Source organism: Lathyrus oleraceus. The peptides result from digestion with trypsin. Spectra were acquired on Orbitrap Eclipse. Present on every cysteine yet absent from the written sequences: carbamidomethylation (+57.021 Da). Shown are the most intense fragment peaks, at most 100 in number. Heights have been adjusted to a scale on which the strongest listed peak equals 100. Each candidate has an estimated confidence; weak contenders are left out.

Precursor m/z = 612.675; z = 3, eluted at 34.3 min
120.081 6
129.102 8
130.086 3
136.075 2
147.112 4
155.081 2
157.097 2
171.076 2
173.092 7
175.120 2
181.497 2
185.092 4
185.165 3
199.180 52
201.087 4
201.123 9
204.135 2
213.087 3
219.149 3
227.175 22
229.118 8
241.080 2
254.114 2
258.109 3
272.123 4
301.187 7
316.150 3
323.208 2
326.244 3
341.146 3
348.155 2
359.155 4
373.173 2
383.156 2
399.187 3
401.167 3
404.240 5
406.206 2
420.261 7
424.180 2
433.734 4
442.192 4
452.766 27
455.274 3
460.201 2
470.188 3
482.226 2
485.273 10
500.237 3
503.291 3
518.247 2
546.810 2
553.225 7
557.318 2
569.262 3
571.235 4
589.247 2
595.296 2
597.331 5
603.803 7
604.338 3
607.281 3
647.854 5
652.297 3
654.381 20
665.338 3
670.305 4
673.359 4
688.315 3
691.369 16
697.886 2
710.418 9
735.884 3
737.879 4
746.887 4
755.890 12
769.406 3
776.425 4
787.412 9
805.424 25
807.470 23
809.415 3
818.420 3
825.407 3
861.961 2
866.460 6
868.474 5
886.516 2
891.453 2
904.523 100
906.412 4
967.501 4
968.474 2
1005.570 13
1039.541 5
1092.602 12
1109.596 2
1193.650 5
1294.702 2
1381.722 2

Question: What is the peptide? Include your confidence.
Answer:
  LIVESTTSTPPPKPSPGK (prob. 0.99)

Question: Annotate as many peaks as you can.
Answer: 129.10 (y1-H2O); 130.09 (y1-NH3); 147.11 (y1); 155.08 (int(PG)); 157.10 (int(PS-CO)); 185.09 (int(PS)); 199.18 (a2); 201.12 (int(VE-CO)); 204.14 (y2); 227.18 (b2); 229.12 (int(VE)); 301.19 (y3); 316.15 (int(VES)); 323.21 (int(PPK)); 326.24 (b3); 404.24 (y8^2); 420.26 (int(PPPK)); 452.77 (y9^2); 485.27 (y5); 503.29 (y10^2); 546.81 (y11^2); 597.33 (y12^2); 647.85 (y13^2); 691.37 (y14^2); 710.42 (y7); 746.89 (y15-H2O^2); 755.89 (y15^2); 805.42 (y16^2); 807.47 (y8); 861.96 (y17^2); 886.52 (y9-H2O); 904.52 (y9); 1005.57 (y10); 1092.60 (y11); 1193.65 (y12); 1294.70 (y13); 1381.72 (y14)

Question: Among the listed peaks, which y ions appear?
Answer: y1, y2, y3, y5, y7, y8, y9, y10, y11, y12, y13, y14, y15, y16 and y17.

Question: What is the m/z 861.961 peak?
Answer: m/z 861.961 is labelled y17^2, which refers to the last 17 residues (IVESTTSTPPPKPSPGK), charge 2+.